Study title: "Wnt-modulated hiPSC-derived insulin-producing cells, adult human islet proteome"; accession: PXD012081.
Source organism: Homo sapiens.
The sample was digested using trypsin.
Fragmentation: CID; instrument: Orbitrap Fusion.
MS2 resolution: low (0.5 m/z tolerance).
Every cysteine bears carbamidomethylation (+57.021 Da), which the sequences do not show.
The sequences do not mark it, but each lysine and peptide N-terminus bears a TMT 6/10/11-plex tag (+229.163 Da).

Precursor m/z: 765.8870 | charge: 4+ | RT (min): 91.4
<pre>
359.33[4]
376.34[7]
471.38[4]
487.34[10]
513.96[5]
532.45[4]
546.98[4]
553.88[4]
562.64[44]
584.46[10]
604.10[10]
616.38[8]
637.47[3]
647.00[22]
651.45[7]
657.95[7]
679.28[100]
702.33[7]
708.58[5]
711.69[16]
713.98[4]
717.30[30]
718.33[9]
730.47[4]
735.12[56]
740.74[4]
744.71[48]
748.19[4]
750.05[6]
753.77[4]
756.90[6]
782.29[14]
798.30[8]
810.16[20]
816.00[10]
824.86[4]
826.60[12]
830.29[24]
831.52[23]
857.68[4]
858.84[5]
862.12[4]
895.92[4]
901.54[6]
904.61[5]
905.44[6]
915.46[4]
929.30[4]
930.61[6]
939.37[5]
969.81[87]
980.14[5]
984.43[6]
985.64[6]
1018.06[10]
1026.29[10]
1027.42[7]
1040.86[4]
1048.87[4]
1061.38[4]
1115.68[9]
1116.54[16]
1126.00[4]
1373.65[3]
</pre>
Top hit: IQIPEEYEGHHVM[+15.9949]EPPVITEQSPR
Confidence: near certain, 99%
Modified residues: oxidation on M13 | Chemical formula: C132[13C]4H211N34[15N]O43S | Calculated mass: 3059.5225 Da | Explained intensity: 65% | Bonds covered: 14 of 23 | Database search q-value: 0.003 | From protein: Neural cell adhesion molecule L1 (L1CAM, P32004) | Species: Homo sapiens | Precursor neutral mass: 3059.519 Da | Specificity: one end was not made by the enzyme
Peak identities:
<pre>
359.33[4] [none]
376.34[7] [none]
471.38[4] [b2]
487.34[10] [y4]
513.96[5] [none]
532.45[4] [none]
546.98[4] [none]
553.88[4] [none]
562.64[44] [y10^2]
584.46[10] [b3]
604.10[10] [none]
616.38[8] [y5]
637.47[3] [none]
647.00[22] [b14^3]
651.45[7] [none]
657.95[7] [none]
679.28[100] [b15^3]
702.33[7] [none]
708.58[5] [none]
711.69[16] [b16^3]
713.98[4] [none]
717.30[30] [y6]
718.33[9] [y6 isotope]
730.47[4] [none]
735.12[56] [none]
740.74[4] [none]
744.71[48] [b17^3]
748.19[4] [none]
750.05[6] [y13^2]
753.77[4] [none]
756.90[6] [none]
782.29[14] [b18^3 or b11^2]
798.30[8] [none]
810.16[20] [none]
816.00[10] [b19^3]
824.86[4] [none]
826.60[12] [y21^3]
830.29[24] [y7]
831.52[23] [none]
857.68[4] [none]
858.84[5] [none]
862.12[4] [none]
895.92[4] [none]
901.54[6] [none]
904.61[5] [none]
905.44[6] [none]
915.46[4] [y16^2]
929.30[4] [none]
930.61[6] [none]
939.37[5] [b6]
969.81[87] [b14^2]
980.14[5] [y17^2]
984.43[6] [none]
985.64[6] [none]
1018.06[10] [b15^2]
1026.29[10] [y9]
1027.42[7] [y9 isotope]
1040.86[4] [none]
1048.87[4] [none]
1061.38[4] [y18^2]
1115.68[9] [none]
1116.54[16] [b17^2]
1126.00[4] [y19^2]
1373.65[3] [none]
</pre>